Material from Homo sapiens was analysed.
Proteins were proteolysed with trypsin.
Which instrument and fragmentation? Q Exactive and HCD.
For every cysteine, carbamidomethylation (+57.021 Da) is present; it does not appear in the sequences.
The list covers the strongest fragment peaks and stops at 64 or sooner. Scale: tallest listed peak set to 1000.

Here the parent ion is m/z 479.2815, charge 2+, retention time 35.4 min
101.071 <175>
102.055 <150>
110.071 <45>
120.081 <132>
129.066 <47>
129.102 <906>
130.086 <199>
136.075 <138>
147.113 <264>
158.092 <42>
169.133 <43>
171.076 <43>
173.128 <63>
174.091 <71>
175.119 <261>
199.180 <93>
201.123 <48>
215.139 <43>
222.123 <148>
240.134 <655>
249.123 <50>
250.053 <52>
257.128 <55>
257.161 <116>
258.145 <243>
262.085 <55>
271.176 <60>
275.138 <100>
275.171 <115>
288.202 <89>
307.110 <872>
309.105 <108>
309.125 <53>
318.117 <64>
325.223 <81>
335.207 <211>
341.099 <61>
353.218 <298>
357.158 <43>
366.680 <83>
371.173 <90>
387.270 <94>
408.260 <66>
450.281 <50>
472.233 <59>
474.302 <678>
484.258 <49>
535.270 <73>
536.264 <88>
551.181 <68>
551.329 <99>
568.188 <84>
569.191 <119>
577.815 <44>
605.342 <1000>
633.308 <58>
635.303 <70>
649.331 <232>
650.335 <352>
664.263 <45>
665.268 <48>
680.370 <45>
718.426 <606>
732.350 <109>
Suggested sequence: (pyro)-QKIMSVIR, 99%
Modified residues: cyclisation to pyroglutamate on the N-terminus
Calculated monoisotopic mass: 956.5477 Da
Explained intensity: 42%
Bond coverage: 6 of 7
Protein: Sarcoplasmic/endoplasmic reticulum calcium ATPase 2 (ATP2A2, P16615)
Position in protein: 542-549
Marked peaks: 101.071 [immonium Q]; 158.092 [y1-NH3]; 175.119 [y1]; 222.123 [b2-H2O]; 240.134 [b2]; 271.176 [y2-NH3]; 288.202 [y2]; 325.223 [a3]; 335.207 [b3-H2O]; 353.218 [b3]; 387.270 [y3]; 474.302 [y4]; 484.258 [b4]; 605.342 [y5]; 718.426 [y6]